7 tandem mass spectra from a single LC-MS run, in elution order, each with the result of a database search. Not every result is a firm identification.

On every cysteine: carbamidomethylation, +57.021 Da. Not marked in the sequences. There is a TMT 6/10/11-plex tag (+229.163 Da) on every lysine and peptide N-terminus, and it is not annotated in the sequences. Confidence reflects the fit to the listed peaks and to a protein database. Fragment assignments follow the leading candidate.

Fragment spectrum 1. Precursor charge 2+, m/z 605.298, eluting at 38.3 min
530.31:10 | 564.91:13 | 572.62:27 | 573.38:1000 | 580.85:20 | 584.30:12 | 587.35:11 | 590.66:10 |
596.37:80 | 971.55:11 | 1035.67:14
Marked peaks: precursor-H2O^2 at 596.37
Best match: GWTANM(ox)ER
Est. probability: 75%
Measured neutral mass: 1208.581 Da

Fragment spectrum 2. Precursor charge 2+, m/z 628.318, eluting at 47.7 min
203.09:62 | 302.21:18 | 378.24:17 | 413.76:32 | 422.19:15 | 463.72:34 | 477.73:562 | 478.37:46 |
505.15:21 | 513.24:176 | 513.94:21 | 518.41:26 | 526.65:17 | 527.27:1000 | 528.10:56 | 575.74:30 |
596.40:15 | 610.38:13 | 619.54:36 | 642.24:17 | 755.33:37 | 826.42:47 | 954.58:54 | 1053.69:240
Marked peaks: y2 +PS at 203.09; y3 +V at 302.21; b2 +DC at 505.15; b3 +H at 642.24; b4 +L at 755.33; b5 +A at 826.42; b5^2 at 413.76; b6 +Q at 954.58; b6^2 at 477.73; b7 +V at 1053.69; b7^2 at 527.27; b8^2 +P at 575.74; y6-H2O at 596.40; precursor-H2O^2 at 619.54
Best match: DCHLAQVPS
Est. probability: 99%
Elemental formula: C50[13C]4H87N14[15N]O17S
Intensity explained: 84%
Protein's organism: Homo sapiens
Measured neutral mass: 1254.621 Da
Residues whose order the peaks leave open: D1-C2

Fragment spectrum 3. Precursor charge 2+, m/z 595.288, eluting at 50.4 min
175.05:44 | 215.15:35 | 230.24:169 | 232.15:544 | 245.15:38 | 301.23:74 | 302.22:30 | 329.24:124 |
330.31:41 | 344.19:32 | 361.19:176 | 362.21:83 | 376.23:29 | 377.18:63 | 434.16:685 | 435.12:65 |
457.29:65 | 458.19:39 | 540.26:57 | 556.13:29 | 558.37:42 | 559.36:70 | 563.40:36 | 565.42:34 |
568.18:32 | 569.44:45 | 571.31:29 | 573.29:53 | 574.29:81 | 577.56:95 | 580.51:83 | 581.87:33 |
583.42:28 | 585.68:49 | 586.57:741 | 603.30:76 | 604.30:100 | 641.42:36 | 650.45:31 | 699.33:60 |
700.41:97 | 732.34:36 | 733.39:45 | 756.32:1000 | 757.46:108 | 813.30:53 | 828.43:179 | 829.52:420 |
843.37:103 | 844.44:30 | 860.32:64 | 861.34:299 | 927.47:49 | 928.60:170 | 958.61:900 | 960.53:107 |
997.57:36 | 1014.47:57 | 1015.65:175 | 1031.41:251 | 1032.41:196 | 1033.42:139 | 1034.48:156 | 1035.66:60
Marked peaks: y1 +R at 175.05; y2 +G at 232.15; y4 +SN(deam) at 434.16; y7 +YTD at 813.30; b1 +F at 377.18; b2 +Y at 540.26; b3 +T at 641.42; b4 +D at 756.32; b5 +S at 843.37; b6 +N(deam) at 958.61; y2-NH3 at 215.15; y3-H2O at 329.24; b7-H2O at 997.57; precursor-H2O^2 at 586.57; y4 iso1 at 435.12; b4 iso1 at 757.46; b5 iso1 at 844.44
Best match: FYTDSN(deam)GR
Est. probability: 99%
Elemental formula: C49[13C]4H77N12[15N]O18
Intensity explained: 52%
Protein's organism: Homo sapiens
Measured neutral mass: 1188.561 Da
Residues whose order the peaks leave open: none

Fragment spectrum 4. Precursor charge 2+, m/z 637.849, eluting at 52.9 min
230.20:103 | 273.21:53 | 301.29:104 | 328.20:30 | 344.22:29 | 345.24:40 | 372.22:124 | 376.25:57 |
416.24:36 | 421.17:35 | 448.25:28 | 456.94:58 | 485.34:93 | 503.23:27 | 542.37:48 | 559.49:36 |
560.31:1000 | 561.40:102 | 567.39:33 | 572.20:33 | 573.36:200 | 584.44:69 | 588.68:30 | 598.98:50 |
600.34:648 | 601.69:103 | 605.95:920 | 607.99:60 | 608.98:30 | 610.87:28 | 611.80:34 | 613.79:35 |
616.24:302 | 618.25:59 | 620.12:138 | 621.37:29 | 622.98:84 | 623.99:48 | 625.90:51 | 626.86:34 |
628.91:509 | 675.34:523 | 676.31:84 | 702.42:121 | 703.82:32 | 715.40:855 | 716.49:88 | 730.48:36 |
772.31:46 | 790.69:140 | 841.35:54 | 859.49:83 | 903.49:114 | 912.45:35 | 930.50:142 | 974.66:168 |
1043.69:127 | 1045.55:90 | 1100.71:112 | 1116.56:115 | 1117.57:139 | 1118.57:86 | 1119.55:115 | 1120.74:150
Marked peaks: y3 +LGR at 345.24; y4 +A at 416.24; y5 +S at 503.23; y6 +G at 560.31; y7 +D at 675.34; y9 +LD at 903.49; y10 +A at 974.66; b1 +A at 301.29; b2 +A at 372.22; b3 +L at 485.34; b4 +D at 600.34; b5 +D at 715.40; b7 +GS at 859.49; b8 +A at 930.50; b9 +L at 1043.69; b10 +G at 1100.71; y3-NH3 at 328.20; y6-H2O at 542.37; b8-H2O at 912.45; a1 at 273.21; a2 at 344.22; precursor-H2O^2 at 628.91; y6 iso1 at 561.40; y7 iso1 at 676.31; b5 iso1 at 716.49
Best match: AALDDGSALGR
Est. probability: 99%
Elemental formula: C50[13C]4H92N15[15N]O19
Intensity explained: 58%
Protein's organism: Homo sapiens
Measured neutral mass: 1273.683 Da
Residues whose order the peaks leave open: none

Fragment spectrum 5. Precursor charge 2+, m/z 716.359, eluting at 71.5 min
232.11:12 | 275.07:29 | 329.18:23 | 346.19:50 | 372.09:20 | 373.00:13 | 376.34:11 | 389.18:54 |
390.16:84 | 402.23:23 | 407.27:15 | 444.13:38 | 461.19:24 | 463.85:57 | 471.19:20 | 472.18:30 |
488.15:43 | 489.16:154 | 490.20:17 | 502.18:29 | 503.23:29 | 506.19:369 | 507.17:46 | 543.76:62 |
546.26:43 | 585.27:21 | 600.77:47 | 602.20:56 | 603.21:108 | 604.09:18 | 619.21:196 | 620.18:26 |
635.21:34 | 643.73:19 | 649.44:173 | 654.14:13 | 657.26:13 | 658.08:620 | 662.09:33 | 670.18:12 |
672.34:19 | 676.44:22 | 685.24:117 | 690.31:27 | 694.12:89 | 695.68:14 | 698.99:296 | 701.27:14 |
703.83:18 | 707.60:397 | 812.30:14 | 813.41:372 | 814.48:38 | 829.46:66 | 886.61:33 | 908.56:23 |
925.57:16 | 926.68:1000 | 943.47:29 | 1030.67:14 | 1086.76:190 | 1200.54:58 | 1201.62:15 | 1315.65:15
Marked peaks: y2 +NV at 232.11; y3 +N at 346.19; y4 +C at 506.19; y5 +L at 619.21; y7 +PL at 829.46; y8 +G at 886.61; y9 +G at 943.47; b2 +GD at 402.23; b3 +S at 489.16; b4 +G at 546.26; b5 +G at 603.21; b7 +PL at 813.41; b8 +L at 926.68; b9 +C at 1086.76; b10 +N at 1200.54; y3-NH3 at 329.18; y4-H2O at 488.15; y5-NH3 at 602.20; b5-H2O at 585.27; b8-H2O at 908.56; a3 at 461.19; precursor-H2O^2 at 707.60; b3 iso1 at 490.20; y4 iso1 at 507.17; b5 iso1 at 604.09; y5 iso1 at 620.18; b7 iso1 at 814.48; b10 iso1 at 1201.62
Best match: GDSGGPLLCNNV
Est. probability: 99%
Elemental formula: C56[13C]4H99N16[15N]O21S
Intensity explained: 62%
Protein's organism: Homo sapiens
Measured neutral mass: 1430.703 Da
Residues whose order the peaks leave open: G1-D2, P6-L7, N11-V12

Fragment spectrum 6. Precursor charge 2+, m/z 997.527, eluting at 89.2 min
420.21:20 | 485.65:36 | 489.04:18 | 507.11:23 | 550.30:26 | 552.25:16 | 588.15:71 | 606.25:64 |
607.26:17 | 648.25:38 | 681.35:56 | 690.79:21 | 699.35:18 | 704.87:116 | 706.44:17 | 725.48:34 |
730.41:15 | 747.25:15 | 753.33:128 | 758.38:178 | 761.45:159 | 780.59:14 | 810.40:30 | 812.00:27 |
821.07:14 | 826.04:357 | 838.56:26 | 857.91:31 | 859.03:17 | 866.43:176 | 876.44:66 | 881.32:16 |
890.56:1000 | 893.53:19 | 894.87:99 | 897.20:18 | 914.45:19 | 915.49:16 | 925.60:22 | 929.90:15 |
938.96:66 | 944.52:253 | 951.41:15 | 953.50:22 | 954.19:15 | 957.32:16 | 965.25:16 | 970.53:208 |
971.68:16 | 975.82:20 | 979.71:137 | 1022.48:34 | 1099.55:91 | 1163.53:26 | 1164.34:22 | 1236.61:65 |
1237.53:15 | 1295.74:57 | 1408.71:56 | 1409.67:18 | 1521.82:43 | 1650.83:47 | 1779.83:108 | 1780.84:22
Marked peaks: y6 at 699.35; y11 at 1236.61; b4 at 758.38; b6 +PD at 970.53; b7 +E at 1099.55; b7^2 at 550.30; b9 +PV at 1295.74; b10 +L at 1408.71; b10^2 at 704.87; b11 +L at 1521.82; b11^2 at 761.45; b12 +E at 1650.83; b12^2 at 826.04; b13 +E at 1779.83; b13^2 at 890.56; b14^2 +P at 938.96; y6-H2O at 681.35; b6-NH3 at 953.50; b6 iso1 at 971.68; y11 iso1 at 1237.53; b10 iso1 at 1409.67; b13 iso1 at 1780.84
Best match: AWRDPDEPVLLEEPV
Est. probability: 99%
Elemental formula: C88[13C]4H141N20[15N]O28
Intensity explained: 62%
Protein's organism: Homo sapiens
Measured neutral mass: 1993.039 Da
Residues whose order the peaks leave open: A1-D4, P5-D6, P8-V9

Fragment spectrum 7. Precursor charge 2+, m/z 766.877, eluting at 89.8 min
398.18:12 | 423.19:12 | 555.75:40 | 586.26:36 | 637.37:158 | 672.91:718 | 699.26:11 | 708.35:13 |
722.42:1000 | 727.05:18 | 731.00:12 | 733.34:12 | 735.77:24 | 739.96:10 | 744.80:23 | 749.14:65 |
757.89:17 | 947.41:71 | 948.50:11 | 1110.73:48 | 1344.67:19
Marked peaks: y4 at 423.19; y5 +Y at 586.26; b6 at 947.41; b8^2 +YY at 637.37; b9 +A at 1344.67; b6 iso1 at 948.50
Best match: EDPQTFYYAVA
Est. probability: 90%
Elemental formula: C69[13C]4H102N13[15N]O22
Intensity explained: 13%
Protein's organism: Homo sapiens
Measured neutral mass: 1531.739 Da
Residues whose order the peaks leave open: E1-F6, V10-A11

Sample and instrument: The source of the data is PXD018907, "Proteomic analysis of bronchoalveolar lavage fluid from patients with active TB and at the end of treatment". Taxon: Homo sapiens. For digestion, trypsin was used. MS instrument: Orbitrap Fusion Lumos | fragmentation: CID. Low-resolution MS/MS; allow 0.5 m/z on fragment masses.